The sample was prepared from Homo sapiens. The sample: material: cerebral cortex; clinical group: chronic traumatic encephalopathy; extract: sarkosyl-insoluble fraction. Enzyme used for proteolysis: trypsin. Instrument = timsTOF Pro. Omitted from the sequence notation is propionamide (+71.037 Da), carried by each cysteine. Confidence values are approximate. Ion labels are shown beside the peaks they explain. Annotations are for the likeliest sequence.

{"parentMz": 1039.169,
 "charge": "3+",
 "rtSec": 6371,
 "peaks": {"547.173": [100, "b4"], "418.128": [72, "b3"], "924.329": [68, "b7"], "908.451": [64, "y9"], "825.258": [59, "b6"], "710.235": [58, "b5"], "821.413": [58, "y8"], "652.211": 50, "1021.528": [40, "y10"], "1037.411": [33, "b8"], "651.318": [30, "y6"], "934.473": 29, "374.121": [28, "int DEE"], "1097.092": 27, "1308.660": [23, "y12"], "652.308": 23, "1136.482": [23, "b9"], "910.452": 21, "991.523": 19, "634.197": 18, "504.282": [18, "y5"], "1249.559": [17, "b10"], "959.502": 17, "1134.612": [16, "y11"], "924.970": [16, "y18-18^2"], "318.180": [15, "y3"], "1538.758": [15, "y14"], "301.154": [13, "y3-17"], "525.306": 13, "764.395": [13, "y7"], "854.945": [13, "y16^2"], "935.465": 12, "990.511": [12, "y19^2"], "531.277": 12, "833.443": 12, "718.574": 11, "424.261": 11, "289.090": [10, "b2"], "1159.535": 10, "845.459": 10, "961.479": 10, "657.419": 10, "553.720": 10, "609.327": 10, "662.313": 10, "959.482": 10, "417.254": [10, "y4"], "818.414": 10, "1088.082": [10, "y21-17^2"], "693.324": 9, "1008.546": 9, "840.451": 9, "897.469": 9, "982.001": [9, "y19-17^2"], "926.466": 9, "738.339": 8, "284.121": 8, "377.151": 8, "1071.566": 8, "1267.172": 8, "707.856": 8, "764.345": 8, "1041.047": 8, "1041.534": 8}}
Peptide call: (ac)-MDEEYDVIVLGTGLTECILSGIM(ox)SVNGK
Confidence in the match: almost certain
Other possibilities: n/a
Elemental formula: C133H219N31O48S3 | Monoisotopic mass: 3114.4811 Da | Explained intensity: 63% | Cleavages seen: 21 of 27 | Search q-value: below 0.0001 | From protein: Rab GDP dissociation inhibitor alpha (GDI1, P31150) | Neutral mass: 3114.485 Da